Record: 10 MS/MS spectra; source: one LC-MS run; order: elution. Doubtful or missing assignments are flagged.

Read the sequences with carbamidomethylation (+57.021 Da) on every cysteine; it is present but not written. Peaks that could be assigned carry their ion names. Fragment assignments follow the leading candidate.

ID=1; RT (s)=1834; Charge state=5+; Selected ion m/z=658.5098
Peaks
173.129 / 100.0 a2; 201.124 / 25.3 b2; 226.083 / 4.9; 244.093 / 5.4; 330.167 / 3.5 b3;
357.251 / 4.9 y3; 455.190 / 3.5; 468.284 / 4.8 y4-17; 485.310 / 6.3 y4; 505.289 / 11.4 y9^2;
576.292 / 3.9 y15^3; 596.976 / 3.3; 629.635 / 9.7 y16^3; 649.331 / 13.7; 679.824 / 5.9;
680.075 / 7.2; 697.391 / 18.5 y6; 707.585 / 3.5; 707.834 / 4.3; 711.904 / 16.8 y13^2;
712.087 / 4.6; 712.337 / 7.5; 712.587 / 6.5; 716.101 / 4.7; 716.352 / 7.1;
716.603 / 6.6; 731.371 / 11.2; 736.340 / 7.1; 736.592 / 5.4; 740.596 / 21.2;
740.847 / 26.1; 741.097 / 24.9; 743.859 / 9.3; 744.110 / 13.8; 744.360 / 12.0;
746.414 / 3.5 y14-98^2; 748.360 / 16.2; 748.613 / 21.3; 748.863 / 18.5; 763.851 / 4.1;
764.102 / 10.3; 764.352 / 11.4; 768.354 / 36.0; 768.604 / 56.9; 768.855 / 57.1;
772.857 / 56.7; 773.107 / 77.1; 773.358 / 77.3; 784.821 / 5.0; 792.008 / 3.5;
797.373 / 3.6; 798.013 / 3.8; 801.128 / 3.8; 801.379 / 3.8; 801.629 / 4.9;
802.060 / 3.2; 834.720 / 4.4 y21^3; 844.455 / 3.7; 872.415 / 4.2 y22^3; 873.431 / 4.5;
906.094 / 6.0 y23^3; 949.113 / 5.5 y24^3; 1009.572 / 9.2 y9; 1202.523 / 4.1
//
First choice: SLENETLNKEEDCHS[Phospho]PTSKPSKPDQPLK
Assignment confidence: strong, 90%
Formula: C134H219N38O54PS; Monoisotopic mass: 3287.5017 Da; Cleavages seen: 13 of 27; Protein match: Eukaryotic translation initiation factor 4B (Eif4b, G3IH96); Precursor neutral mass: 3287.513 Da; Order not shown by the fragments: S1-L2, N8-D12, H14-S15, P16-K19, P20-K22, P23-D24, P26-K28

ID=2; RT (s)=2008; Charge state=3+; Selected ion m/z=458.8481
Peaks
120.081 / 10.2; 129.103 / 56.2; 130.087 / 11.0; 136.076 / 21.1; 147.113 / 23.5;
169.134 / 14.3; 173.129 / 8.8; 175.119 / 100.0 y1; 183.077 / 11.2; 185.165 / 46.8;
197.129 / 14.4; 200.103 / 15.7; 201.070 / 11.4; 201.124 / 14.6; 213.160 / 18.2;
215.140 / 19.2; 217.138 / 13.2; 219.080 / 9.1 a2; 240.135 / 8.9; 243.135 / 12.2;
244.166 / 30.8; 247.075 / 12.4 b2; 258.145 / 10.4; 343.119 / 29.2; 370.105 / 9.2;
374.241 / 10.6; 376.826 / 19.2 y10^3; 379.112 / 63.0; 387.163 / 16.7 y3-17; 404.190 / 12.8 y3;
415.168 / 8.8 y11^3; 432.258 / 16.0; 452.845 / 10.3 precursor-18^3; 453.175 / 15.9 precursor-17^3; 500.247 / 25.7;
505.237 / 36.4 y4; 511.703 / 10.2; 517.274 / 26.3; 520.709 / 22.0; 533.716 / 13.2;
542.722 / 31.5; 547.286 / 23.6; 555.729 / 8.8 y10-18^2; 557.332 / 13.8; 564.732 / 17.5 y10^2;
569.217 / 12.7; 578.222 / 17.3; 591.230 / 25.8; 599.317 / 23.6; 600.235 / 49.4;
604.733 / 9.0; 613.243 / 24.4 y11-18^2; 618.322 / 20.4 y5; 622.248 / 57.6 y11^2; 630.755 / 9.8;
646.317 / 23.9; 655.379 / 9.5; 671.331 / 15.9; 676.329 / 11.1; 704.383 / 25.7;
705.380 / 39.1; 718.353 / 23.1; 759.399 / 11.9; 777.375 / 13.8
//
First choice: MDATANDITNDR, carrying a calcium ion in place of two protons (+37.947 Da) at an undetermined site
Assignment confidence: strong, 90%
Precursor neutral mass: 1373.522 Da

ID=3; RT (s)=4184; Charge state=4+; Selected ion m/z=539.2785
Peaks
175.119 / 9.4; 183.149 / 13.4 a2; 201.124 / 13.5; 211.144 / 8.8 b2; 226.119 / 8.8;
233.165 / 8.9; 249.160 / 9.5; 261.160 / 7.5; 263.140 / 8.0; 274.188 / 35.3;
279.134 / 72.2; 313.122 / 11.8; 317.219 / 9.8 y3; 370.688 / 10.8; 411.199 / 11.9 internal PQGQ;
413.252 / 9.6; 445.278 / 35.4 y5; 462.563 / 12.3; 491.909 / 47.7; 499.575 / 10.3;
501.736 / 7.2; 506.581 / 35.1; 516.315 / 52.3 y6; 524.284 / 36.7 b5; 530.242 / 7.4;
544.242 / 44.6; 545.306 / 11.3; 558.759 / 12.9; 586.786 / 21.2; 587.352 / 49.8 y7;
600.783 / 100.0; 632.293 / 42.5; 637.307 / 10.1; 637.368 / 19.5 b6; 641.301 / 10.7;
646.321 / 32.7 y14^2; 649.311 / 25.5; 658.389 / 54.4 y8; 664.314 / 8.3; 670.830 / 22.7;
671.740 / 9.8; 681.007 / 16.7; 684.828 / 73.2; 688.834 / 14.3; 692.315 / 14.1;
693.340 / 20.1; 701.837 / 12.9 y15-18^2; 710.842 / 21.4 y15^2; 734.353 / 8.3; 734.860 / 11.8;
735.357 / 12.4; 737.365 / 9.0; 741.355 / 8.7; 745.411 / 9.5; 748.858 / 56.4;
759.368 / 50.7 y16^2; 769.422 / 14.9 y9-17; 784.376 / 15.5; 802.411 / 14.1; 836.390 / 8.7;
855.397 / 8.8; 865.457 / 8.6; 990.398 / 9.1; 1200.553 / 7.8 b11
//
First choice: LPQGQLPEGELPAQAAAGAGIK with a calcium ion in place of two protons (+37.947 Da) (unlocalised)
Assignment confidence: strong, 90%
Protein match: Protein AHNAK2 isoform X2 (Ahnak2, A0A9J7FZR3); Precursor neutral mass: 2153.085 Da

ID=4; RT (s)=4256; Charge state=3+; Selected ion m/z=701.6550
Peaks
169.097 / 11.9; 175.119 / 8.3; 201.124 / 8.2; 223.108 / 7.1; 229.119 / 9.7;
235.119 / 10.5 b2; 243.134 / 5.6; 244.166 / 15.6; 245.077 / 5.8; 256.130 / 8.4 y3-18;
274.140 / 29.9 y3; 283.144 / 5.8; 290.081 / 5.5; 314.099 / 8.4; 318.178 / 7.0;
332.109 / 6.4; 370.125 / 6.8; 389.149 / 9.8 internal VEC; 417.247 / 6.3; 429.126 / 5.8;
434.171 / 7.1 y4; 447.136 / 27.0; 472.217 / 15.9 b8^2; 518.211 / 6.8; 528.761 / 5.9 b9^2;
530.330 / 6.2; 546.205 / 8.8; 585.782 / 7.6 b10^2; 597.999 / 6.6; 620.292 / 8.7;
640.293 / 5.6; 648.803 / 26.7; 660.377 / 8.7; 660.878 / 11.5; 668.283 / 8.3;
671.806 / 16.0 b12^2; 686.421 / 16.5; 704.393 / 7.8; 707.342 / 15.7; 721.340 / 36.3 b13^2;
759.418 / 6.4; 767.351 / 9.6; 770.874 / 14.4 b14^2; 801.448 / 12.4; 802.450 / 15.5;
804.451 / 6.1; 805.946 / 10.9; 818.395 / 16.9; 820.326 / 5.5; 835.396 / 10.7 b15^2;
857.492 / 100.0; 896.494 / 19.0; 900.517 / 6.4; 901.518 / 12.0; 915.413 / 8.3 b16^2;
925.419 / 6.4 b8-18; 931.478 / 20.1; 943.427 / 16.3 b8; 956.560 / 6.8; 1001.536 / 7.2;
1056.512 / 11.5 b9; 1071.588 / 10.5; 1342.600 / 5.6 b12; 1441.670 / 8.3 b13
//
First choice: HPHDIIDDINS[Formyl]GVVECPAS
Assignment confidence: strong, 85%
Formula: C88H135N25O33S; Monoisotopic mass: 2101.9375 Da; Cleavages seen: 9 of 18; Precursor neutral mass: 2101.943 Da; Order not shown by the fragments: H1-P2, H3-D8, S11-G12, P17-S19

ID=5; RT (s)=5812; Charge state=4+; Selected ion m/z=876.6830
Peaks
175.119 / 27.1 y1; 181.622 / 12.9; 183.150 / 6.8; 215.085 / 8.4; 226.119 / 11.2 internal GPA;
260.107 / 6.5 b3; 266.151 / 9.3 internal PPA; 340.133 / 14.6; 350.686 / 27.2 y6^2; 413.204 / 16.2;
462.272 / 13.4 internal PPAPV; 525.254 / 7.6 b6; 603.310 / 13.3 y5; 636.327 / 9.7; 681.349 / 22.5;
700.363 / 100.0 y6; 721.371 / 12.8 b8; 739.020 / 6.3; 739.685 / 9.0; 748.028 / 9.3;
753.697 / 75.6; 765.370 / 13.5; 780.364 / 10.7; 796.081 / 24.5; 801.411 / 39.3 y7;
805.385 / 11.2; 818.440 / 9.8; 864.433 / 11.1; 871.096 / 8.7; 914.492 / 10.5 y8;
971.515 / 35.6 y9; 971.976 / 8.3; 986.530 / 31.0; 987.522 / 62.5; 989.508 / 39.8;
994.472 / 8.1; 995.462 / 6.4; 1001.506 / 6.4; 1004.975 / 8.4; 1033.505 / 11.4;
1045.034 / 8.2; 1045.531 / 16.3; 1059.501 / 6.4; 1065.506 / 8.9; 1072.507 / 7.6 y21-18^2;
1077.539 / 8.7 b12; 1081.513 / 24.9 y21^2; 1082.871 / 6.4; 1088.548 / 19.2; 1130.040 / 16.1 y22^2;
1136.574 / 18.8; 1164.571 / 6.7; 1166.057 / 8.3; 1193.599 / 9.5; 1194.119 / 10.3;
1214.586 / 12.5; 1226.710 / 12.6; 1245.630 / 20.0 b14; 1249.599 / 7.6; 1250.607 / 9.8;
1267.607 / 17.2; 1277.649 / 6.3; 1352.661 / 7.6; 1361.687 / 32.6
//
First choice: GAMPPAPVPTGTPAPPGPATMMPDGTLGLTPPTTER + a sodium ion in place of a proton (+21.982 Da) (site open)
Assignment confidence: weak, 40%
Precursor neutral mass: 3502.703 Da

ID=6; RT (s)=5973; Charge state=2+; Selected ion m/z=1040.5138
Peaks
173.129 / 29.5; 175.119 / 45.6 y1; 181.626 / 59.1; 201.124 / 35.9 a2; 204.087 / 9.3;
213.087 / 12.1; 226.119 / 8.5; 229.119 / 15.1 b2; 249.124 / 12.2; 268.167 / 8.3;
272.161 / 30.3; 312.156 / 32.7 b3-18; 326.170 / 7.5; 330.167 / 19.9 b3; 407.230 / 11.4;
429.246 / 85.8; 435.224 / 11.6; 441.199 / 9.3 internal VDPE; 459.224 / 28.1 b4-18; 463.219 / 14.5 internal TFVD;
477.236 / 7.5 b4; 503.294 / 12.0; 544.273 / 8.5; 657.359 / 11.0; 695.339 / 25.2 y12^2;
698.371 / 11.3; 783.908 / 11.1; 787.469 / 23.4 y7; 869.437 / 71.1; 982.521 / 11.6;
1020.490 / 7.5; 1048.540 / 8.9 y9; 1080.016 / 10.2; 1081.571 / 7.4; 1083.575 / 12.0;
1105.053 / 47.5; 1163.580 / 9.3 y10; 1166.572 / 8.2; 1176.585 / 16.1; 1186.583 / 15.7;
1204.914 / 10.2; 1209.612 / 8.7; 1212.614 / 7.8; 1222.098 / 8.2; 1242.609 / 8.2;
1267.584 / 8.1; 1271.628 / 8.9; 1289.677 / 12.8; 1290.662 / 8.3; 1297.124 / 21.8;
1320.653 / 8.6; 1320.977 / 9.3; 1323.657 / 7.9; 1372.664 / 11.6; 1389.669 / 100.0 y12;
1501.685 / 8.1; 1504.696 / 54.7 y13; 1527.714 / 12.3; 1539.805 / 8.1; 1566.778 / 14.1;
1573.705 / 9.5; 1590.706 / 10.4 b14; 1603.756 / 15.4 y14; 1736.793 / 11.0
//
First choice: DLTFVDPEDCTPLSTITR
Assignment confidence: strong, 90%
Formula: C89H142N22O33S; Monoisotopic mass: 2078.9830 Da; Cleavages seen: 10 of 17; Precursor neutral mass: 2079.013 Da; Order not shown by the fragments: D1-L2, P7-E8, C10-T11, P12-S14, T15-T17

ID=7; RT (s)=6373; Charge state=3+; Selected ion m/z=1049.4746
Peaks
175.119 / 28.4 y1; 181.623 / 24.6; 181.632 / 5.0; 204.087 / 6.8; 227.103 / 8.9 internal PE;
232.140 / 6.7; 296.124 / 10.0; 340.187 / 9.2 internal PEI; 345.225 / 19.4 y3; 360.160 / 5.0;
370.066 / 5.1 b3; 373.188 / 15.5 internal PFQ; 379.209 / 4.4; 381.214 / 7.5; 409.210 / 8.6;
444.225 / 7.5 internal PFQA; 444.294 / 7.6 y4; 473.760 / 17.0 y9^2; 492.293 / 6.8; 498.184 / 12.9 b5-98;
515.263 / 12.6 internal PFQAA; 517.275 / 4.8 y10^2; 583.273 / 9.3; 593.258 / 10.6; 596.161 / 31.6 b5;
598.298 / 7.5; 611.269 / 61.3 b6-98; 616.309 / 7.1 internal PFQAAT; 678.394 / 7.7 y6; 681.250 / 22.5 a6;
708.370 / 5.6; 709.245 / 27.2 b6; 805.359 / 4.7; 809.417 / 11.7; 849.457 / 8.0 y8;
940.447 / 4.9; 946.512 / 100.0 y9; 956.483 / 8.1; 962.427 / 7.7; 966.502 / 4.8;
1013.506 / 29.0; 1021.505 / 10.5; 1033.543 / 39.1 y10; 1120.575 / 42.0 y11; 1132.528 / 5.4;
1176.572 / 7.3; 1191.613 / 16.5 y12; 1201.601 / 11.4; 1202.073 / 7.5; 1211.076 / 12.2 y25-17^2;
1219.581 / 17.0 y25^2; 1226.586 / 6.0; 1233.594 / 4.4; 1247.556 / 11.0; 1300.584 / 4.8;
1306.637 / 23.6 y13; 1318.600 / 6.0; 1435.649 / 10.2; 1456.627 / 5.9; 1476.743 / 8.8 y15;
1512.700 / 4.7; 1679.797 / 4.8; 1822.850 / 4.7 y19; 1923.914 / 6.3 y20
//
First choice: SDS[Phospho]PEIPFQAATGSSDGLDASSPGNSFVGLR
Assignment confidence: strong, 85%
Other candidates: S[Phospho]DSPEIPFQAATGSSDGLDASSPGNSFVGLR [very weak, 15%]
Same sequence; the site is what is uncertain.
Formula: C130H201N36O53P; Monoisotopic mass: 3145.3877 Da; Cleavages seen: 16 of 30; Precursor neutral mass: 3145.402 Da; Order not shown by the fragments: S1-S3, P4-E5, P7-A11, G13-D16, G17-L18, G24-N25, S26-F27, G29-L30

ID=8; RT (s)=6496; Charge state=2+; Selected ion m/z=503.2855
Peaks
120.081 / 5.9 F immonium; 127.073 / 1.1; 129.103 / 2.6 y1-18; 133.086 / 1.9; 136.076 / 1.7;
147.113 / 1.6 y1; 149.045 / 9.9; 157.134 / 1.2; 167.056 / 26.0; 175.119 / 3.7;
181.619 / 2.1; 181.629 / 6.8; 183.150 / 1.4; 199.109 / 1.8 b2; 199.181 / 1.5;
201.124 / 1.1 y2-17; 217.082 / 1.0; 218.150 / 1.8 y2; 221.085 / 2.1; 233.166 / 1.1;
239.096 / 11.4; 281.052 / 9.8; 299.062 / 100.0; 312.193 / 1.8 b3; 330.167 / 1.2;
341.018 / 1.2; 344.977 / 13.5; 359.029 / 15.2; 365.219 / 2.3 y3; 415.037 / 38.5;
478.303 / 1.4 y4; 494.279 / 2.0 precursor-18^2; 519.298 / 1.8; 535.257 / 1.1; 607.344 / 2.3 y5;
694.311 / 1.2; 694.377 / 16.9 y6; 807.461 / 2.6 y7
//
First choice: [Formyl]-VAISELFAK
Assignment confidence: weak, 40%
Precursor neutral mass: 1004.556 Da

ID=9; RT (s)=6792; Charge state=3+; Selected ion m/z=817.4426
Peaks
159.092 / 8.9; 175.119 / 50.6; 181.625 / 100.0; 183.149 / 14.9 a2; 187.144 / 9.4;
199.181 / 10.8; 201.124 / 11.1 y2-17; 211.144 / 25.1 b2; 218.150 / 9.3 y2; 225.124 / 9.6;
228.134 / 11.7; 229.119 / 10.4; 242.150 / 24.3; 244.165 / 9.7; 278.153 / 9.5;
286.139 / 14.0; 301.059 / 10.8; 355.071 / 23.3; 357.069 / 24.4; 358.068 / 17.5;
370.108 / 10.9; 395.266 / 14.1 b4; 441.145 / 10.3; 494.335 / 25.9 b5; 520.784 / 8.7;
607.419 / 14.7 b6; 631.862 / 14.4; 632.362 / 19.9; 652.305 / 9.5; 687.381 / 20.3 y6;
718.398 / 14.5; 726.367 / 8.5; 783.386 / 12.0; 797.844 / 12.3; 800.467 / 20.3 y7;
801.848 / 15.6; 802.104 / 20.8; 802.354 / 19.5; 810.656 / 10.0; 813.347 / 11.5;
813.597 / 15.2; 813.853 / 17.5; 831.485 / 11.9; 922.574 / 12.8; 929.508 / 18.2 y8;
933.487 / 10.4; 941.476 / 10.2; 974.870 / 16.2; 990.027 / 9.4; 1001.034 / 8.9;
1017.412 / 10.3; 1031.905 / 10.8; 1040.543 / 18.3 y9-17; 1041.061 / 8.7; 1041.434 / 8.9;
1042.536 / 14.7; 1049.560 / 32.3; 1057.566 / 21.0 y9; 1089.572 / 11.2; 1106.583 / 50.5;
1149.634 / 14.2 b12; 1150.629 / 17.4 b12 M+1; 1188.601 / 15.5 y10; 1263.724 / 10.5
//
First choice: PILAVIQAGGDNLMQEINQNLAK
Assignment confidence: very strong, 99%
Formula: C106H180N30O34S; Monoisotopic mass: 2449.2999 Da; Cleavages seen: 11 of 22; Protein match: Monofunctional C1-tetrahydrofolate synthase, mitochondrial (Mthfd1l, G3GU10); Precursor neutral mass: 2449.306 Da; Order not shown by the fragments: P1-I2, L3-A4, Q7-N12, N18-L21, A22-K23

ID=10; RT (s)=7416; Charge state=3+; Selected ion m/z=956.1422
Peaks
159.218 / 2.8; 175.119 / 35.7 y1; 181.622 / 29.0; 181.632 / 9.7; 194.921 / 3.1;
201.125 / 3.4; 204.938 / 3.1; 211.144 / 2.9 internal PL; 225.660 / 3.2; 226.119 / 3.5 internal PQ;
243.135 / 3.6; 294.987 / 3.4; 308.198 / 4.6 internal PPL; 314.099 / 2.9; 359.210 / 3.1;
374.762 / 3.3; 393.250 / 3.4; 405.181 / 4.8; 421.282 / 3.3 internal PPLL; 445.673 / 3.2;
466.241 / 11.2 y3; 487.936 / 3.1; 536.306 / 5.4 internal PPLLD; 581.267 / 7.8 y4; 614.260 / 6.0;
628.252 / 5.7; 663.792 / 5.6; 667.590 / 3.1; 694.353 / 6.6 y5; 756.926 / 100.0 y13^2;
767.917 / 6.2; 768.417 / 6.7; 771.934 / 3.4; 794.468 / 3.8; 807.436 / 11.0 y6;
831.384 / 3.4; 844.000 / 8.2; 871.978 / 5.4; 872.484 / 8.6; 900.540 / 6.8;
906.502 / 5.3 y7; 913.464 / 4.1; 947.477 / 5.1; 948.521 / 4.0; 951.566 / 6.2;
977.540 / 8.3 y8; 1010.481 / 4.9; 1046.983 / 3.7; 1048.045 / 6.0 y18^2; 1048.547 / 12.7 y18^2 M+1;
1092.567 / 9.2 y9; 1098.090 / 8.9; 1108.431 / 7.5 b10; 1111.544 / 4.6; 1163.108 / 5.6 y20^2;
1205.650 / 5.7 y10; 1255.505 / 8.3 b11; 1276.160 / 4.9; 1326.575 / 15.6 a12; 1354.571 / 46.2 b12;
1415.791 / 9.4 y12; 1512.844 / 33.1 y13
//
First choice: SNDPQMVAENFVPPLLDAVLIDYQR + a sodium ion in place of a proton (+21.982 Da) (site open)
Assignment confidence: strong, 90%
Precursor neutral mass: 2865.405 Da

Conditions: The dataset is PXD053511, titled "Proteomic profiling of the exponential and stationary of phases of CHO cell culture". The sample originates from Cricetulus griseus. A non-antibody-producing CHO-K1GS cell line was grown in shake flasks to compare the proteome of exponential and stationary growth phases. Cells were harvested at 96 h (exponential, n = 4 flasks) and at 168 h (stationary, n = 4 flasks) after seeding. Sample conditions: strain: CHO-K1GS (non-antibody producing); material: cell pellet; medium: CD FortiCHO with 4 mM L-glutamine; treatment: cycloheximide before harvest; dose: 100 µg/ml for 5 min; time: 96 h (exponential phase). The protease here was trypsin. Instrument = Orbitrap Eclipse; fragmentation = HCD.